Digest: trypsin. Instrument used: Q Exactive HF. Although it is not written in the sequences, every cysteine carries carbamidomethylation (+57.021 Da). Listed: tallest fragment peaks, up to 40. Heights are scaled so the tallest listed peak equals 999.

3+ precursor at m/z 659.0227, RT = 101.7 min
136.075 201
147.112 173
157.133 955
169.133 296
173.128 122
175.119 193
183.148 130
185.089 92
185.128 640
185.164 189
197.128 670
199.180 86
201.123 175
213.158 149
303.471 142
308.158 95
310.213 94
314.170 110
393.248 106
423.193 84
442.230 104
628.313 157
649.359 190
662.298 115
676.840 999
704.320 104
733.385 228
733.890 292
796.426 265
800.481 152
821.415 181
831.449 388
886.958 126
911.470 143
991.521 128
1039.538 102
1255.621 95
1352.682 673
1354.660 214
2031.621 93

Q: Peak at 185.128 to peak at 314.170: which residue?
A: The interval measures 129.042 and matches glutamate (E), residue mass 129.043.

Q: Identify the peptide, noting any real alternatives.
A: ALEPVIPSEKDFPYTIR, probability 99%

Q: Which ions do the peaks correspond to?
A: imm. Y 136.075, a2 157.133, int(PV-CO) 169.133, y1 175.119, b2 185.128, int(VI-CO) 185.164, int(PV) 197.128, int(VI) 213.158, int(PVI) 310.213, b3 314.170, int(PSEK) 442.230, y10²⁺ 628.313, y5 649.359, y11²⁺ 676.840, int(PSEKDF) 704.320, y12²⁺ 733.385, y12²⁺ M+1 733.890, y6 796.426, y14²⁺ 831.449, y15-H2O²⁺ 886.958, y7 911.470, y8 1039.538, y10 1255.621, y11 1352.682

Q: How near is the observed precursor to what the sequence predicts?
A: Calculated m/z: 659.0227; error: 0.0 ppm.